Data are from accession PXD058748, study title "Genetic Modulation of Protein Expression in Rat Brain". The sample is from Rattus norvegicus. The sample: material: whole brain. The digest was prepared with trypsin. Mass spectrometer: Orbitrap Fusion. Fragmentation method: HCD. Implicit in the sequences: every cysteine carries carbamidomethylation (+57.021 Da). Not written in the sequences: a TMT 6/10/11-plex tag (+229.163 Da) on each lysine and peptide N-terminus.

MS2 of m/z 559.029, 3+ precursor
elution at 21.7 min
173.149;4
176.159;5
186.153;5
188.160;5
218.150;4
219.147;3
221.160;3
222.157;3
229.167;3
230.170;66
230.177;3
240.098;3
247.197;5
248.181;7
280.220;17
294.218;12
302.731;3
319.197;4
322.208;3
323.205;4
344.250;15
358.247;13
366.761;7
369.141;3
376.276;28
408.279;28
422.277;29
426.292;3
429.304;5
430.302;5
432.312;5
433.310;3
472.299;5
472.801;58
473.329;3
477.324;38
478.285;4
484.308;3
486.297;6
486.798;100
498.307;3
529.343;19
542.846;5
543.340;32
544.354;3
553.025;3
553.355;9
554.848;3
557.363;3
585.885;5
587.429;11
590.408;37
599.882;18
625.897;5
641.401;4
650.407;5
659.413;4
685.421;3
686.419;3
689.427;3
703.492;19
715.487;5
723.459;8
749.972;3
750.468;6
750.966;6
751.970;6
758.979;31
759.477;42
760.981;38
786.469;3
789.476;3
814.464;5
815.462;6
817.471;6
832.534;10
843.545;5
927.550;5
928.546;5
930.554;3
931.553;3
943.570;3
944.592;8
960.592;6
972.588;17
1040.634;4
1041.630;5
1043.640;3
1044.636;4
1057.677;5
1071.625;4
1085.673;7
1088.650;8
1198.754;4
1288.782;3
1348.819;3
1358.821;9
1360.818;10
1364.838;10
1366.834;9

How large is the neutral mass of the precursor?
M = (m/z − 1.00728) × 3 = 1674.065 Da.

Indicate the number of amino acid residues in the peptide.
It contains 8 residues.

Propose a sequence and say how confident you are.
KQQEILTK, near certain

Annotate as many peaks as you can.
- y1, 376.276
- y2, 477.324
- y3, 590.408
- y4, 703.492
- y5, 832.534
- y6, 960.592
- y7, 1088.650
- b1, 587.429
- b1 2+, 294.218
- b2, 715.487
- b2 2+, 358.247
- b3, 843.545
- b3 2+, 422.277
- b4, 972.588
- b4 2+, 486.798
- b5, 1085.673
- b5 2+, 543.340
- b6, 1198.754
- b6 2+, 599.882
- b7 2+, 650.407
- y6-NH3, 943.570
- y7-NH3, 1071.625
- b4-NH3 2+, 478.285
- b7-H2O 2+, 641.401
- a4, 944.592
- a5, 1057.677
- precursor-H2O 3+, 553.025
- precursor-NH3 3+, 553.355
- whole tag, 230.170